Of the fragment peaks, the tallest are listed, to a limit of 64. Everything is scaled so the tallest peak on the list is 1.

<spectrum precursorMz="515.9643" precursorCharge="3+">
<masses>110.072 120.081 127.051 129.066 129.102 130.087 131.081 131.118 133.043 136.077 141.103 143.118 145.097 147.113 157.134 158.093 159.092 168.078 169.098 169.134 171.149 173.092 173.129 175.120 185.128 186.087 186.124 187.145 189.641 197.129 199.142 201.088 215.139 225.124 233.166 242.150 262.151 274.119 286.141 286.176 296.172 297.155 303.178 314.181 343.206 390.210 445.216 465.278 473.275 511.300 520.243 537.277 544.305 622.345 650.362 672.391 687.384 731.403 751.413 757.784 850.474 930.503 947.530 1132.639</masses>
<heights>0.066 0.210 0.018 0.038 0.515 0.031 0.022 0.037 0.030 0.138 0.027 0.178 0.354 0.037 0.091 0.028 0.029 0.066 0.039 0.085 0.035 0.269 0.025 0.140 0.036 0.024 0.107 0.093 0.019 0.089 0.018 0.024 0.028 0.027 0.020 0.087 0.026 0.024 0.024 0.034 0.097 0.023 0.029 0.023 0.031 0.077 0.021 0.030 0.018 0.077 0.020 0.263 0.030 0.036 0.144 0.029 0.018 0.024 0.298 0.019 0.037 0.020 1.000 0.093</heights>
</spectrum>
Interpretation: TAIQGKPVTLFQSR (confidence 0.99)
Modified residues: none
Molecular formula: C69H116N20O20
Calculated mass: 1544.8675 Da
Share of listed intensity explained: 65%
Cleavages seen: 11 of 13
Precursor neutral mass: 1544.871 Da
Order not fixed by the main ion series: T1-A2, G5-K6
Ion assignments: imm(F) at 120.081, a2 at 145.097, int(AI-CO) at 157.134, y1-NH3 at 158.093, int(PV-CO) at 169.134, b2 at 173.092, y1 at 175.120, int(AI) at 185.128, int(QG) at 186.087, int(GK) at 186.124, int(TL-CO) at 187.145, int(PV) at 197.129, int(TL) at 215.139, int(IQ) at 242.150, y2 at 262.151, b3 at 286.176, int(QGK) at 314.181, y3 at 390.210, y4 at 537.277, y11-NH3 2+ at 622.345, y5 at 650.362, y6 at 751.413, y7 at 850.474, y8-NH3 at 930.503, y8 at 947.530, y10 at 1132.639

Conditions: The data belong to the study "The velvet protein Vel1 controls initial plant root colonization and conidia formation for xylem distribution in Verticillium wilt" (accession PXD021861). Source species: Verticillium dahliae JR2. Conditions of this sample: strain: JR2; material: mycelium; medium: potato dextrose medium; time: 72 h growth; extract: GFP-Trap affinity pull-down. The digest was prepared with trypsin. The data come from Q Exactive HF. The peak lists were processed by MaxQuant, which moves fragments of known charge to their 1+ m/z.